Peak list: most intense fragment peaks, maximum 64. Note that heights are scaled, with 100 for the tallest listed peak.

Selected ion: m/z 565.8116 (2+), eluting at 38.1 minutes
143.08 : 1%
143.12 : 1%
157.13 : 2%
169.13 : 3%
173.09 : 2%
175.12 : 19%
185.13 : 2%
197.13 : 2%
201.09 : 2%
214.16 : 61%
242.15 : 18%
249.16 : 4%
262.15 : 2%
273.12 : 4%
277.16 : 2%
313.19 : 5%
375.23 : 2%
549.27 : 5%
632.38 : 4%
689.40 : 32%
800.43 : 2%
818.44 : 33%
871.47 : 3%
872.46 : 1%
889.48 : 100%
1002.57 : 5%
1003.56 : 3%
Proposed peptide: [Carbamidomethyl]-ALAEGGSILSR 0.75 / another sequence or form 0.25
What each peak is: 157.13 = int. LA-CO | 173.09 = int. AE-CO | 175.12 = y1 | 185.13 = int. LA | 201.09 = int. AE | 214.16 = a2 | 242.15 = b2 | 262.15 = y2 | 313.19 = b3 | 375.23 = y3 | 632.38 = y6 | 689.40 = y7 | 800.43 = y8-H2O | 818.44 = y8 | 871.47 = y9-H2O | 872.46 = y9-NH3 | 889.48 = y9 | 1002.57 = y10

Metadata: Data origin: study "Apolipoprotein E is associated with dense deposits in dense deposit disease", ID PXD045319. The sample is from Homo sapiens. The study compares the glomerular proteome of two forms of C3 glomerulopathy, dense deposit disease and C3 glomerulonephritis, to explain why deposits appear dense only in dense deposit disease. Glomeruli were laser-microdissected from kidney biopsies of patient cases and controls and analysed by label-free LC-MS/MS. Experimental condition: material: laser-microdissected glomeruli (FFPE kidney biopsy); clinical group: dense deposit disease. Protease used: trypsin.